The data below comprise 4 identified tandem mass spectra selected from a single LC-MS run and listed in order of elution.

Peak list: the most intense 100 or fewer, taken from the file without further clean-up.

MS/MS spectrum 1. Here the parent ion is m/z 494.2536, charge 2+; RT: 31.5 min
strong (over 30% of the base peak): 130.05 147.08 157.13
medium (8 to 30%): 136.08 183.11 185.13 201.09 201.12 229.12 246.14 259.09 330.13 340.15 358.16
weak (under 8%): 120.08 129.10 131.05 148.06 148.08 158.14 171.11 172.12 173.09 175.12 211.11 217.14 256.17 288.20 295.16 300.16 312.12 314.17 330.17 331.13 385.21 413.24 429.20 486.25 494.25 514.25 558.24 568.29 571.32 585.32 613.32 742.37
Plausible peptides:
1. ALAEEVEVQ: 99%
Theoretical neutral mass: 986.4920 Da
Share of listed intensity explained: 79%
Precursor neutral mass: 986.493 Da
Termini: one end was not made by the enzyme
Interpreted peaks: {"130.05": "y1-17", "131.05": "y1-17 iso1", "147.08": "y1", "148.08": "y1 iso1", "157.13": "a2", "158.14": "a2 iso1", "173.09": "internal-AE-28", "185.13": "b2", "201.09": "internal-AE", "229.12": "y2-17", "246.14": "y2", "256.17": "b3", "259.09": "internal-EE", "312.12": "internal-AEE-18", "314.17": "internal-LAE", "330.13": "internal-AEE", "331.13": "internal-AEE iso1", "358.16": "y3-17", "385.21": "b4", "429.20": "internal-AEEV", "486.25": "a5", "494.25": "precursor(2+)", "514.25": "b5", "585.32": "a6", "613.32": "b6", "742.37": "b7"}

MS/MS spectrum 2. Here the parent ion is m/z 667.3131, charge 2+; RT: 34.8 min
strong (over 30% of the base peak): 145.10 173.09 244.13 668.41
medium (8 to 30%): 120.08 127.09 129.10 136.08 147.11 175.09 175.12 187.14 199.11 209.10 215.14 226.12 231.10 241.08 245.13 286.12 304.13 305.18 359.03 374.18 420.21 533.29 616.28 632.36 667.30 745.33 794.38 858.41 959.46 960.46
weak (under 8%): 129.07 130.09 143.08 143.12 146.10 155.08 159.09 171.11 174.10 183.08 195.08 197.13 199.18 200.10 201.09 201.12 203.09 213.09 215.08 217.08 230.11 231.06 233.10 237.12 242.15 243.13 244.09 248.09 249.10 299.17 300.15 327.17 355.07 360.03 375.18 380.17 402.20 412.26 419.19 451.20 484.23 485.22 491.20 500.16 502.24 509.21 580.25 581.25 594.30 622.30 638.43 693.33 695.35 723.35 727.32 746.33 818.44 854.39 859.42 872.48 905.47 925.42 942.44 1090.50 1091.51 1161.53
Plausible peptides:
1. TAAMTLENQHAF: 99%
Theoretical neutral mass: 1332.6132 Da
Share of listed intensity explained: 57%
Precursor neutral mass: 1332.612 Da
Termini: one end was not made by the enzyme
Interpreted peaks: {"120.08": "imm. F", "143.08": "internal-AA", "145.10": "a2", "146.10": "a2 iso1", "155.08": "b2-18", "173.09": "b2", "174.10": "b2 iso1", "175.09": "internal-AM-28", "187.14": "internal-TL-28", "197.13": "internal-TL-18", "203.09": "internal-AM", "209.10": "internal-HA", "215.08": "internal-MT-18", "215.14": "internal-TL", "226.12": "b3-18", "233.10": "internal-MT", "237.12": "y2", "243.13": "internal-LE", "244.09": "internal-EN", "244.13": "b3", "245.13": "b3 iso1", "286.12": "internal-AMT-18", "304.13": "internal-AMT", "374.18": "y3", "380.17": "internal-NQH", "451.20": "internal-NQHA", "484.23": "y4-18", "502.24": "y4", "509.21": "internal-ENQH", "616.28": "y5", "727.32": "y6-18", "745.33": "y6", "746.33": "y6 iso1", "858.41": "y7", "859.42": "y7 iso1", "942.44": "b9-18", "959.46": "y8", "960.46": "y8 iso1", "1090.50": "y9", "1091.51": "y9 iso1", "1161.53": "y10"}

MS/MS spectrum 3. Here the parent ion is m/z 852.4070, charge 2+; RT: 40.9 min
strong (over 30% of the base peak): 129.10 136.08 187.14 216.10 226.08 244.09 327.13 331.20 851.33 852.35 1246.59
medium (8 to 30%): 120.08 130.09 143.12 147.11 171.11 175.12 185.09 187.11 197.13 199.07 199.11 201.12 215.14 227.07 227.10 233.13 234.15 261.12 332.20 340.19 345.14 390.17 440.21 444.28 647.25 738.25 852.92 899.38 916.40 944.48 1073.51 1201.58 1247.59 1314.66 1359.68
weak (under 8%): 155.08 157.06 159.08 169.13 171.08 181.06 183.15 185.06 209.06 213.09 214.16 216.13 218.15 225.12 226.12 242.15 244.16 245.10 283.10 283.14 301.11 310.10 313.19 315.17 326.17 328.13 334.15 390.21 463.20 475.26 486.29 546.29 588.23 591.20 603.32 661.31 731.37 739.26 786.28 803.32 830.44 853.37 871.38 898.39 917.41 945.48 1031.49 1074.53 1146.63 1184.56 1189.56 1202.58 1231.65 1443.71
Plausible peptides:
1. YPEIQENVQAEIDR: 90%
Theoretical neutral mass: 1702.8162 Da
Share of listed intensity explained: 14%
Precursor neutral mass: 1702.799 Da
Termini: one end was not made by the enzyme
Interpreted peaks: {"136.08": "imm. Y", "175.12": "y1", "233.13": "a2", "261.12": "b2", "390.17": "b3", "603.32": "y5", "731.37": "y6", "830.44": "y7", "944.48": "y8", "945.48": "y8 iso1", "1073.51": "y9", "1184.56": "y10-17", "1201.58": "y10", "1202.58": "y10 iso1", "1314.66": "y11", "1443.71": "y12"}

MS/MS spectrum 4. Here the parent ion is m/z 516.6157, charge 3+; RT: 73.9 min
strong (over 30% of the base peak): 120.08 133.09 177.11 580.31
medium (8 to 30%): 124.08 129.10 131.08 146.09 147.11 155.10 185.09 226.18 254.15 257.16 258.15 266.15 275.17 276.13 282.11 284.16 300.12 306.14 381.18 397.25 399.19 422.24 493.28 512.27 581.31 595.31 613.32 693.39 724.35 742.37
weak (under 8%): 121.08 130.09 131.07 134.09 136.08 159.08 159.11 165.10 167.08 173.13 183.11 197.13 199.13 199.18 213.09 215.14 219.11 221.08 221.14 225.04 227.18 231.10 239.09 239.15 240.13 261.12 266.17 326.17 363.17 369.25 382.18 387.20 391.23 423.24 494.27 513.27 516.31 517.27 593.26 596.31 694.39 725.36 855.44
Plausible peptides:
1. DPSVITEILSAFQK: 99%
Theoretical neutral mass: 1546.8243 Da
Share of listed intensity explained: 62%
Precursor neutral mass: 1546.825 Da
Termini: one end was not made by the enzyme
Interpreted peaks: {"120.08": "imm. F", "121.08": "imm. F iso1", "129.10": "y1-18", "130.09": "y1-17", "131.08": "internal-SA-28", "147.11": "y1", "159.08": "internal-SA", "185.09": "a2", "197.13": "internal-IT-18", "213.09": "b2", "215.14": "internal-IT", "219.11": "internal-AF", "231.10": "internal-TE", "257.16": "y2-18", "258.15": "y2-17", "266.15": "internal-PSV-18", "275.17": "y2", "276.13": "internal-FQ", "282.11": "b3-18", "284.16": "internal-PSV", "300.12": "b3", "306.14": "internal-SAF", "381.18": "b4-18", "382.18": "b4-18 iso1", "397.25": "internal-PSVI", "399.19": "b4", "422.24": "y3", "423.24": "y3 iso1", "493.28": "y4", "512.27": "b5", "513.27": "b5 iso1", "580.31": "y5", "581.31": "y5 iso1", "595.31": "b6-18", "596.31": "b6-18 iso1", "613.32": "b6", "693.39": "y6", "694.39": "y6 iso1", "724.35": "b7-18", "725.36": "b7-18 iso1", "742.37": "b7", "855.44": "b8"}

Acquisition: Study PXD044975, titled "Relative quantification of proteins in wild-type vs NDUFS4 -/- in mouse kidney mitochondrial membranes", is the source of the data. The sample material stems from Mus musculus. Sample conditions: material: kidney mitochondrial membranes; genotype: wild type; health: healthy; time: age 4-5 weeks. The enzyme used for digestion was trypsin. Run on Q Exactive HF, fragmented with HCD.